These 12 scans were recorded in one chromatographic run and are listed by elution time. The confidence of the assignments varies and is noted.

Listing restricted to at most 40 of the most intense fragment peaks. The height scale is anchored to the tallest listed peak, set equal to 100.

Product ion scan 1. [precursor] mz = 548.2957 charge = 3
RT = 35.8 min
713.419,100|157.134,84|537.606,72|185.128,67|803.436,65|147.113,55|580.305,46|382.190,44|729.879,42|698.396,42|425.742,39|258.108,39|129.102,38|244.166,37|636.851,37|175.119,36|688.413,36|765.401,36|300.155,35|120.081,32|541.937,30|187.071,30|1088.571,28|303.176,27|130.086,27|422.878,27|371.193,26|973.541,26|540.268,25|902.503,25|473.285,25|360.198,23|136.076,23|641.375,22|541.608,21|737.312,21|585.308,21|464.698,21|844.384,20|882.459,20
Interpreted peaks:
129.102  y1-H2O+
130.086  y1-NH3+
147.113  y1+
157.134  a2+
185.128  b2+
187.071  internal-GE
258.108  internal-AGE
300.155  internal-GEL
371.193  b4+
580.305  y12++
636.851  y13++
688.413  y7+
729.879  y15++
765.401  y16++
803.436  y8+
902.503  y9+
973.541  y10+
1088.571  y11+
Possible peptides:
1. LAGELADAVN(+0.98)GRGTAVK | secure, 98%

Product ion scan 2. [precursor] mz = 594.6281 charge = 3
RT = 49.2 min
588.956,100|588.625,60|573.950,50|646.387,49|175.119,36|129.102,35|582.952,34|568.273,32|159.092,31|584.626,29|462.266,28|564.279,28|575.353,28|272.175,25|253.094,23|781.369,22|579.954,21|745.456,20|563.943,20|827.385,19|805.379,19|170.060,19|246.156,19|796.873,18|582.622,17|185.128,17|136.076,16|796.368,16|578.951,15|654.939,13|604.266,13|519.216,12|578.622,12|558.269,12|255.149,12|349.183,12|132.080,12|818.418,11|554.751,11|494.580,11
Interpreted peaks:
175.119  y1+
349.183  y3+
462.266  y4+
494.580  y14+++
519.216  b10++
575.353  y5+
588.625  p-H2O+++
588.956  p-NH3+++
604.266  b12++
646.387  y6+
745.456  y7+
827.385  y16++
Possible peptides:
1. KGDTGSPEVQVAILSSR, carrying a calcium ion in place of two protons (+37.947 Da) at an undetermined site | uncertain, 40%

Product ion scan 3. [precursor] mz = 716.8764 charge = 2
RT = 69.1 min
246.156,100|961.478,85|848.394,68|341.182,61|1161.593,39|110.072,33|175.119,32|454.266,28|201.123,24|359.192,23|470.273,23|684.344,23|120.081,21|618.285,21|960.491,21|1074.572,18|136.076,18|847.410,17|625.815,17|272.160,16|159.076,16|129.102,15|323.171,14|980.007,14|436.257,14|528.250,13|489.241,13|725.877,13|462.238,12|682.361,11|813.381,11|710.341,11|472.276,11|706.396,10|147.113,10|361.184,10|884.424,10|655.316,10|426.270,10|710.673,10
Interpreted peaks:
159.076  b2+
175.119  y1+
201.123  internal-IS
246.156  y2+
272.160  b3+
341.182  b4-H2O+
359.192  b4+
361.184  y3+
454.266  b5-H2O+
472.276  b5+
489.241  y4+
618.285  y5+
848.394  y7+
961.478  y8+
1161.593  y10+
Possible peptides:
1. TGISILMVEQN(+0.98)AR | secure, 99%

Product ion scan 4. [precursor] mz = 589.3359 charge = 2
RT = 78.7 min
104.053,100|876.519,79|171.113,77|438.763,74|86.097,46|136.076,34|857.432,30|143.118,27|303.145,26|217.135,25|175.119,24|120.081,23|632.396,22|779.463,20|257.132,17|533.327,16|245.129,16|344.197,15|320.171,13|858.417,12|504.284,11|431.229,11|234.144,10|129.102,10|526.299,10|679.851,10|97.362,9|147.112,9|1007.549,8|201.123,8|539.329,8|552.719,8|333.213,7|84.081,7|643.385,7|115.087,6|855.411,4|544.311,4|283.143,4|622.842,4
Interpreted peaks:
84.081  K-NH3 immonium
86.097  L/I immonium
104.053  M immonium
120.081  F immonium
129.102  y1-H2O+
143.118  a2+
147.112  y1+
171.113  b2+
201.123  internal-SI
217.135  internal-PF-CO
234.144  y2+
245.129  internal-PF
333.213  y3+
344.197  internal-PFV
431.229  internal-PFVS
438.763  y8++
504.284  y9++
533.327  y5+
544.311  internal-PFVSI
632.396  y6+
779.463  y7+
876.519  y8+
1007.549  y9+
Possible peptides:
1. VAMPFVSIVSK | secure, 99%

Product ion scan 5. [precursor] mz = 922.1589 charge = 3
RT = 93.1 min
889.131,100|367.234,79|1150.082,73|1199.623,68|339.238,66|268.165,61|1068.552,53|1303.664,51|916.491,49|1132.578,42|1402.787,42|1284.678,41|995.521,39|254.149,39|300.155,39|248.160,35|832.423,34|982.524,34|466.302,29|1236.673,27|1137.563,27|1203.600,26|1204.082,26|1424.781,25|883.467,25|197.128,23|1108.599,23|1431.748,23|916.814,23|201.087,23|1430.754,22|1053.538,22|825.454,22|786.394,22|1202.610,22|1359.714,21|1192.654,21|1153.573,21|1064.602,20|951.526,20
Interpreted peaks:
197.128  b2+
248.160  y2+
254.149  b3+
268.165  internal-PGI
339.238  a4+
367.234  b4+
466.302  b5+
889.131  y24+++
916.491  p-NH3+++
951.526  y8+
982.524  y17++
1064.602  y9+
1068.552  y19++
1137.563  b11+
1150.082  y20++
1192.654  y10+
1199.623  y21++
1202.610  b22++
1284.678  y23++
1402.787  y12+
Possible peptides:
1. VPGIVYGDGKEPQPIQIEFNSLLTK plus a sodium ion in place of a proton (+21.982 Da), site not determined | probable, 90%

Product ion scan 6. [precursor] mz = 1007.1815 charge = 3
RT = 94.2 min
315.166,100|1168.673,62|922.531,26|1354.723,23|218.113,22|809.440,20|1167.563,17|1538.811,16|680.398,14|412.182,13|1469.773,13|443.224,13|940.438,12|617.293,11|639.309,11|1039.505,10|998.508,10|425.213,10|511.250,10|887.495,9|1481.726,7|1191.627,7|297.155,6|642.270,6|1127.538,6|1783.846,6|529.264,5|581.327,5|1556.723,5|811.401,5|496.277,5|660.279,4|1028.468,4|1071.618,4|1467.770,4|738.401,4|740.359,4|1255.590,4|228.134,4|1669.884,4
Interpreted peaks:
218.113  y2+
228.134  internal-VQ
297.155  y3-H2O+
315.166  y3+
412.182  internal-PAGGE
425.213  y4-H2O+
443.224  y4+
511.250  internal-PAGGEV
581.327  b6+
617.293  internal-PN(+0.98)GYLA
680.398  b7+
809.440  b8+
922.531  b9+
1191.627  b12+
1467.770  b14+
1481.726  y15+
1538.811  b15+
Possible peptides:
1. ALEGPLVELPN(+0.98)GYLAPAGGEVQTAEVQPAQ | probable, 85%

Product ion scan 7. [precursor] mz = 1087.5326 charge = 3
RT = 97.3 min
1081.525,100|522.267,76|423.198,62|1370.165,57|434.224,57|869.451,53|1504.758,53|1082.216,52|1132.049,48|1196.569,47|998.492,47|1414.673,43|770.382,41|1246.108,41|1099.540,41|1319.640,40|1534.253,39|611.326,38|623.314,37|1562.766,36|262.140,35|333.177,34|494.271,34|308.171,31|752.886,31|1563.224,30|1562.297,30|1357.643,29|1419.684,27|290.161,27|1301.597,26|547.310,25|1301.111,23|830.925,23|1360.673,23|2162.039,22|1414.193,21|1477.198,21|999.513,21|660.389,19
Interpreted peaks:
262.140  y2+
290.161  b3-H2O+
308.171  b3+
333.177  y3+
423.198  b4+
434.224  y4+
494.271  a5+
522.267  b5+
547.310  y5+
611.326  y10++
623.314  b6+
660.389  y6+
752.886  y13++
770.382  b7+
830.925  y15++
869.451  b8+
998.492  b9+
1081.525  y19++
1099.540  b10+
1132.049  y20++
1196.569  y21++
1246.108  y22++
1301.111  b23++
1319.640  y23++
1357.643  b24++
1370.165  y24++
1414.193  b25++
1414.673  b12+
1419.684  y25++
1477.198  y26++
1504.758  y13+
2162.039  y19+
Possible peptides:
1. HGLDVTFVETPW(+31.99)GEGVPADRFEEILTADK | probable, 85%

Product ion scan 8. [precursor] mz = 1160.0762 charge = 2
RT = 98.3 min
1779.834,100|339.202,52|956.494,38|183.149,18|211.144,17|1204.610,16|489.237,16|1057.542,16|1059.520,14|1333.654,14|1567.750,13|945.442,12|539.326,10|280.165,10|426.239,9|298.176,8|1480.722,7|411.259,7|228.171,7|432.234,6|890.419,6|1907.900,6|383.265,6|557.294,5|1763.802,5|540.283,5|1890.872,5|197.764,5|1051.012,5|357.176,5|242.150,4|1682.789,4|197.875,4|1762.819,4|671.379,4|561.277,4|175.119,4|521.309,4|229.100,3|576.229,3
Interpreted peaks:
175.119  y1+
183.149  internal-PI-CO
211.144  internal-PI
242.150  internal-IQ
280.165  b3-H2O+
298.176  b3+
339.202  internal-PIQ
357.176  internal-NLE
383.265  a4+
411.259  b4+
432.234  y3+
521.309  b5-H2O+
561.277  y4+
576.229  internal-PDSFE
890.419  y15++
945.442  y16-H2O++
956.494  y8+
1051.012  y18-NH3++
1057.542  y9+
1059.520  y18++
1204.610  y10+
1333.654  y11+
1480.722  y12+
1567.750  y13+
1682.789  y14+
1762.819  y15-NH3+
1779.834  y15+
1890.872  y16-NH3+
1907.900  y16+
Possible peptides:
1. LSPIQPDSFEFTPANLEWAR selected as M+1 | secure, 99%

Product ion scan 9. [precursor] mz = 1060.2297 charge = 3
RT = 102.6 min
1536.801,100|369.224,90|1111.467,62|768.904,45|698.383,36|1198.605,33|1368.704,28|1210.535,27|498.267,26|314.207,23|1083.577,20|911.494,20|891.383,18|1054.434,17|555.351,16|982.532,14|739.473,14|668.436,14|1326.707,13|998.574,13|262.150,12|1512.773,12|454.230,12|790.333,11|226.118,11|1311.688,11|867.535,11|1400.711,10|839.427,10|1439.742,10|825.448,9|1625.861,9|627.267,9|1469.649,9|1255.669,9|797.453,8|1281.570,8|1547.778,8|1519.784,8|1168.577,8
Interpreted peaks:
226.118  internal-PAG
314.207  b3+
369.224  y3+
454.230  internal-PAGLD
498.267  y4+
555.351  b6+
668.436  b7+
698.383  y6+
739.473  b8+
768.904  y15++
797.453  y7+
825.448  y16++
867.535  b9+
911.494  y8+
982.532  y9+
1083.577  y10+
1198.605  y11+
1311.688  y12+
1368.704  y13+
1439.742  y14+
1519.784  y15-NH3+
1536.801  y15+
Possible peptides:
1. TLVIGALAQM(+15.99)EQAGELPAGLDTANVTVEPPR selected as M+1 | favoured, 80%

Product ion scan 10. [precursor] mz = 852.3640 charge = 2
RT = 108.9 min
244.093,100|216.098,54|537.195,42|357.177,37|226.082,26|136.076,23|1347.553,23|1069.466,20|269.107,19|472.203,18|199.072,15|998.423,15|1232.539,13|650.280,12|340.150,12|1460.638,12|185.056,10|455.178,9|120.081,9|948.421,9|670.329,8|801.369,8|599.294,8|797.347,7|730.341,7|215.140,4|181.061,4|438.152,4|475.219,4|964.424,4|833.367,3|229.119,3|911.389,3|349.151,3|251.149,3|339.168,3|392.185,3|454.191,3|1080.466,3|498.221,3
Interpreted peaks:
120.081  F immonium
136.076  Y immonium
216.098  a2+
226.082  b2-H2O+
229.119  internal-LD
244.093  b2+
251.149  internal-LH
269.107  internal-HM
339.168  b3-H2O+
340.150  b3-NH3+
349.151  internal-SNF
357.177  b3+
392.185  internal-LDY
454.191  b4-H2O+
455.178  b4-NH3+
472.203  b4+
537.195  y4+
650.280  y5+
797.347  y6+
911.389  y7+
998.423  y8+
1069.466  y9+
1347.553  y11+
1460.638  y12+
Possible peptides:
1. NELDYASNFLHMCF | probable, 90%

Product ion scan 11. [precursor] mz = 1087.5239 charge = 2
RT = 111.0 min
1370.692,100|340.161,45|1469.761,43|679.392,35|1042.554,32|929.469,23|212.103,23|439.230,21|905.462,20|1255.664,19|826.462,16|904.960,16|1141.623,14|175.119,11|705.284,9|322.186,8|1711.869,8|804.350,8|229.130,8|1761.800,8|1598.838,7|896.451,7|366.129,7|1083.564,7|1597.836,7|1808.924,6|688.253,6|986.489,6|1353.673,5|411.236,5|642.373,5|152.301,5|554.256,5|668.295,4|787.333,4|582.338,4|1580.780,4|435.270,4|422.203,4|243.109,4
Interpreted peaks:
175.119  y1+
212.103  internal-PN
243.109  internal-NQ
322.186  y2+
340.161  internal-PNQ
366.129  b3+
435.270  y3+
439.230  internal-PNQV
554.256  internal-PNQVN[+0.9840]
582.338  y4+
668.295  internal-PNQVN[+0.9840]N
679.392  y5+
688.253  b6-NH3+
705.284  b6+
804.350  b7+
826.462  y6+
896.451  y15-NH3++
904.960  y15++
905.462  y15++ iso1
929.469  y7+
986.489  y16++
1042.554  y8+
1141.623  y9+
1255.664  y10+
1353.673  y11-NH3+
1370.692  y11+
1469.761  y12+
1580.780  y13-NH3+
1711.869  y14+
1808.924  y15+
Possible peptides:
1. SDYPNQVN[+0.9840]NVLCFPFIFR | probable, 85%

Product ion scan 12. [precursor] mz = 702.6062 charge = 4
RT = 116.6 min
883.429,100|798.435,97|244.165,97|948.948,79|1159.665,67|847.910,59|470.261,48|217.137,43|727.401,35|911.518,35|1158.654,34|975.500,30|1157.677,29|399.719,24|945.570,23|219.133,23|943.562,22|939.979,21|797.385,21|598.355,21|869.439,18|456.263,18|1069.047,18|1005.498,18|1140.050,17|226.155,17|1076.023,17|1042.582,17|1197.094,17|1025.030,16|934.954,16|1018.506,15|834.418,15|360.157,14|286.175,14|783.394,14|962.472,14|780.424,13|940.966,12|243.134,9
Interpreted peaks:
226.155  y2-H2O+
243.134  y6+++
244.165  y2+
286.175  b3+
399.719  y7++
456.263  y8++
470.261  y4+
598.355  y5+
727.401  y6+
780.424  y7-H2O+
798.435  y7+
911.518  y8+
939.979  y17++
975.500  y18++
1025.030  y19++
1197.094  y23++
Possible peptides:
1. TALEDAASVAGLLITTEAMIAEKPEPK and a calcium ion in place of two protons (+37.947 Da), position not fixed by the fragments | uncertain, 40%

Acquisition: Source organism: Paracoccus denitrificans SD1. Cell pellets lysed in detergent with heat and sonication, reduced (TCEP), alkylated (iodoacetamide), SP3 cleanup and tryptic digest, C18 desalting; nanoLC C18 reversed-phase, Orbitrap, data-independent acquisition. Conditions of this sample: material: cells. Peptides were generated by digestion with trypsin. Instrument: Orbitrap Exploris 480, HCD.